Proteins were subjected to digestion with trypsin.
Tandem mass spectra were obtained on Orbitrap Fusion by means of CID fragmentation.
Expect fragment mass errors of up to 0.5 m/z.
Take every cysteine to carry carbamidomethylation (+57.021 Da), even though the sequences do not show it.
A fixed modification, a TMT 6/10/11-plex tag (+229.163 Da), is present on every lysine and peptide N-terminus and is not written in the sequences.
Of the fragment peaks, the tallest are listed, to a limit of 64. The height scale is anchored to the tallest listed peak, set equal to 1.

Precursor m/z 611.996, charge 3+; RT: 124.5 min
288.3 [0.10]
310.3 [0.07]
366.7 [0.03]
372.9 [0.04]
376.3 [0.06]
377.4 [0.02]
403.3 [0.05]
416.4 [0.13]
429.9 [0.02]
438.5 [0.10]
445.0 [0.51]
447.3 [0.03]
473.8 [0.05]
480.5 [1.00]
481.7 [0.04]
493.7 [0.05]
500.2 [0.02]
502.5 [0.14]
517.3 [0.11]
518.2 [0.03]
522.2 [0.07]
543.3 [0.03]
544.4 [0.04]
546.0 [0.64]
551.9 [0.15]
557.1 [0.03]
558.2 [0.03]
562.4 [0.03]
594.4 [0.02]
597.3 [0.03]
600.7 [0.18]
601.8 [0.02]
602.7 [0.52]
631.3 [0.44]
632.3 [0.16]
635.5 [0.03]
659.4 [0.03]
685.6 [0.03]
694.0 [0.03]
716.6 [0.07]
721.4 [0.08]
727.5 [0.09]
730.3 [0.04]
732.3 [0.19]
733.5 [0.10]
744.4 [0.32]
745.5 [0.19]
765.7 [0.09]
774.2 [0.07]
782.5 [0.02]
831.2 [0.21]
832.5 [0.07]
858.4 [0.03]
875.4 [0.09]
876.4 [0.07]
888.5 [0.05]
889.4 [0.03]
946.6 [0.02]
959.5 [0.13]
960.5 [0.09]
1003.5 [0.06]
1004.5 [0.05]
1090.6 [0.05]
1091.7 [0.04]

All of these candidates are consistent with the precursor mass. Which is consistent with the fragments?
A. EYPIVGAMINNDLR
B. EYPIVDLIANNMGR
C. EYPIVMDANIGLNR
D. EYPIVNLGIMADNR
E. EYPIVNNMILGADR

Result: A, EYPIVGAMINNDLR.

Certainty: very strong
Fragment ions: y2 at 288.3 | y3 at 403.3 | b5(2+) at 416.4 | y7(2+) at 438.5 | b6(2+) at 445.0 | y8(2+) at 473.8 | b7(2+) at 480.5 | y4-NH3 at 500.2 | y9(2+) at 502.5 | y4 at 517.3 | y4 13C at 518.2 | b2 at 522.2 | b8(2+) at 546.0 | y10(2+) at 551.9 | b9(2+) at 602.7 | y5 at 631.3 | y5 13C at 632.3 | b10(2+) at 659.4 | b4 at 732.3 | b4 13C at 733.5 | y6 at 744.4 | y6 13C at 745.5 | y7-NH3 at 858.4 | y7 at 875.4 | b6 at 888.5 | b6 13C at 889.4 | y8 at 946.6 | b7 at 959.5 | b7 13C at 960.5 | y9 at 1003.5 | y9 13C at 1004.5 | b8 at 1090.6 | b8 13C at 1091.7